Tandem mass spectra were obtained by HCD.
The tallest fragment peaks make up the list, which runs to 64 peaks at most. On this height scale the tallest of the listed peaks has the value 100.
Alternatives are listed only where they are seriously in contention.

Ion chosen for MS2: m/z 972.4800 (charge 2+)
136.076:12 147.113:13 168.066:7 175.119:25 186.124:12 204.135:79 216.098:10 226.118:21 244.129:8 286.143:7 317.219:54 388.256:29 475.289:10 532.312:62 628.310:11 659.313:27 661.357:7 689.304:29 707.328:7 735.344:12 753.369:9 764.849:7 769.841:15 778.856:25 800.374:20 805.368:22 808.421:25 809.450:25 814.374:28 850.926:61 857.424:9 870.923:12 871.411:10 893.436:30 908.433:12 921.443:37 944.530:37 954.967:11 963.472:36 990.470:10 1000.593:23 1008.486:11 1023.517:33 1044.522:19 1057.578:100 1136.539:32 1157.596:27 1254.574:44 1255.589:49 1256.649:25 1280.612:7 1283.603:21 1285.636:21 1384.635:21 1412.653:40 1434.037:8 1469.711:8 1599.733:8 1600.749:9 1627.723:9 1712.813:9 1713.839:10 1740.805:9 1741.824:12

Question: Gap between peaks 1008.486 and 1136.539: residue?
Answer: The gap comes to 128.053. The residue that fits is glutamine (Q), residue mass 128.059.

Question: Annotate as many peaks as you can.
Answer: 147.113 = y(1); 204.135 = y(2); 317.219 = y(3); 388.256 = y(4); 475.289 = y(5); 532.312 = y(6); 661.357 = y(7); 808.421 = y(8); 1023.517 = y(10); 1285.636 = y(12); 850.926 = y(16) 2+; 908.433 = y(17) 2+; 244.129 = b(2); 659.313 = b(6); 921.443 = b(8); 1008.486 = b(9); 1136.539 = b(10); 1283.603 = b(11); 1412.653 = b(12); 735.344 = b(13) 2+; 778.856 = b(14) 2+; 1627.723 = b(15); 814.374 = b(15) 2+; 1740.805 = b(16); 870.923 = b(16) 2+; 186.124 = y(2)-H2O; 226.118 = b(2)-H2O; 990.470 = b(9)-H2O; 769.841 = b(14)-H2O 2+; 805.368 = b(15)-H2O 2+; 963.472 = prec-H2O 2+; 216.098 = int SQ; 136.076 = immonium Y

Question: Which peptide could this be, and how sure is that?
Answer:
1) KDSGRDYVSQFEGSALGK [0.99]

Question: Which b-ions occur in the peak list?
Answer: b2, b6, b8, b9, b10, b11, b12, b13, b14, b15 and b16.

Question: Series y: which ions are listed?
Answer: y1, y2, y3, y4, y5, y6, y7, y8, y10, y12, y16 and y17.